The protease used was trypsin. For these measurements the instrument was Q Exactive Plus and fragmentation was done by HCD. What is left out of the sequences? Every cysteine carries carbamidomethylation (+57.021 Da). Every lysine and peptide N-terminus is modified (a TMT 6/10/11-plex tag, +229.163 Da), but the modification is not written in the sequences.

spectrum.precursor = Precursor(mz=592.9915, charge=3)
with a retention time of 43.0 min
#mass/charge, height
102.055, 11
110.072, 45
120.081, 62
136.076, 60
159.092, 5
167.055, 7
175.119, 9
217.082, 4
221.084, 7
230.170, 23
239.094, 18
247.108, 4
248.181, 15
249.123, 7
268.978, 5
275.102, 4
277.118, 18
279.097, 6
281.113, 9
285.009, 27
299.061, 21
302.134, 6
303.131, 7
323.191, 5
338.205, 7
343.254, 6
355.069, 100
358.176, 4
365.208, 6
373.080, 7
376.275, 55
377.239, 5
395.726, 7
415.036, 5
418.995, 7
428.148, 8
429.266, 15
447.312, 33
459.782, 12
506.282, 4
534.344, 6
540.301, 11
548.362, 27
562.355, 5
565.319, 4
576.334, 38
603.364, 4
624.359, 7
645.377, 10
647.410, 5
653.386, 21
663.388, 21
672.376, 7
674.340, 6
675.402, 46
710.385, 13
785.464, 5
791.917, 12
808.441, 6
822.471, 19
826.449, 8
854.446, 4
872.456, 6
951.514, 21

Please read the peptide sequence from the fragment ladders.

With a charge of 3+, the precursor at m/z 592.9915 amounts to 1775.953 Da as a neutral molecule.

Reading the y ions from the C-terminus, with water plus a proton (19.018) as the start:
y1 376.275: +357.257 = K(+229.16)
y2 447.312: +71.037 = A
y3 548.362: +101.050 = T
y4 663.388: +115.026 = D
y5 826.449: +163.061 = Y
Delta (MH+ - last y): 950.51 = a gap that this step does not resolve

Beginning at a proton (1.007), read the b ions from the N-terminus:
b2 429.266: +428.259 = a gap that may be A + Q, after taking off the terminal +229.16 (this step gives no order)
b3 576.334: +147.068 = F
b4 675.402: +99.068 = V
b5 822.471: +147.069 = F
b6 951.514: +129.043 = E

That gives <428.259>FVFEYDTAK; these steps do not settle the rest.

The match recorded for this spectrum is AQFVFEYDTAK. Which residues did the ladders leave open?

428.259 = [TMT6plex]-AQ (calculated 428.259)
Calculated mass 1775.950 Da; observed 1775.953 Da.

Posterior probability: 99%
Fragment annotation: y1 at 376.275; y2 at 447.312; y3 at 548.362; y4 at 663.388; y5 at 826.449; b2 at 429.266; b3 at 576.334; b4 at 675.402; b5 at 822.471; b6 at 951.514; y4-H2O at 645.377; y4-H2O 2+ at 323.191; y5-H2O at 808.441; a4 at 647.410; int DT at 217.082; int FE-CO at 249.123; int FE at 277.118; int YD at 279.097; imm. E at 102.055; imm. F at 120.081; imm. Y at 136.076; intact tag at 230.170